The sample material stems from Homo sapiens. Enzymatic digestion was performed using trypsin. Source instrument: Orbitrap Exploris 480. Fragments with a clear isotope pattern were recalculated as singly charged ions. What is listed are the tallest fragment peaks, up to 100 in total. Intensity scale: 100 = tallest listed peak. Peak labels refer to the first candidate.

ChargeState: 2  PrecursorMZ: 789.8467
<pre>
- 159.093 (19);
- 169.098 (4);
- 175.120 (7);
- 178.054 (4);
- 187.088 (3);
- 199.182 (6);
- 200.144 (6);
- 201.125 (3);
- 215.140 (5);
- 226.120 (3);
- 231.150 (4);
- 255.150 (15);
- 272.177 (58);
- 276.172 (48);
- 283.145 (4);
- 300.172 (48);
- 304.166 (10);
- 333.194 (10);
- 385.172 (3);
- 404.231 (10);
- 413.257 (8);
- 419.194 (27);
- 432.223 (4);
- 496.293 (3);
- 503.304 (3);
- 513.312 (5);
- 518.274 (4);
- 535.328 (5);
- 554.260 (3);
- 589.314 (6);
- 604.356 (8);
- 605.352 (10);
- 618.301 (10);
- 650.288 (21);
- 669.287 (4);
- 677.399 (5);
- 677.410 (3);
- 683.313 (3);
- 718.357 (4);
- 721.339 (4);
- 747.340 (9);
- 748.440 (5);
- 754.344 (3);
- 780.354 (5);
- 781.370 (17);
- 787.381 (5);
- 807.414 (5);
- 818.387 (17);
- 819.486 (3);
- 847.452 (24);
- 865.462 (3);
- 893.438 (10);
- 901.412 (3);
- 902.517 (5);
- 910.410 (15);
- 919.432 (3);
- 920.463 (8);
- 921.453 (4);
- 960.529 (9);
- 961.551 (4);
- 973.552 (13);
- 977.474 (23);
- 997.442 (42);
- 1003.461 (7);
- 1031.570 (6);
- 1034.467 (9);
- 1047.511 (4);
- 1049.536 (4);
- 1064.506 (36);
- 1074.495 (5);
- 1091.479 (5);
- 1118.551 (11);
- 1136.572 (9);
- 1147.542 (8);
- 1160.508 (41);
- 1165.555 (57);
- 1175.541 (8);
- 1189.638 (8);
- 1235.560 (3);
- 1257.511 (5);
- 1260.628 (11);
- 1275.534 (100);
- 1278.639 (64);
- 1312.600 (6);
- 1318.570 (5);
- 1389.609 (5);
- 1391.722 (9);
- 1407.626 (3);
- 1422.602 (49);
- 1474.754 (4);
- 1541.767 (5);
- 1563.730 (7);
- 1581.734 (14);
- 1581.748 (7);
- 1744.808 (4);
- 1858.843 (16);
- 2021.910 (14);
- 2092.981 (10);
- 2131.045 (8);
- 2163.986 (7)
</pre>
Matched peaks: 159.093 [W immonium] | 175.120 [y1] | 276.172 [a2] | 304.166 [b2] | 419.194 [b3] | 432.223 [y4] | 618.301 [y5] | 669.287 [b5] | 781.370 [y6] | 910.410 [y7] | 997.442 [y8] | 1160.508 [y9] | 1257.511 [y10-H2O] | 1275.534 [y10] | 1422.602 [y11]
Best candidate: (cam)-VFDYSEYWEGAR - likely, 80%; or none of these - long shot, 20%
Observed mass: 1577.679 Da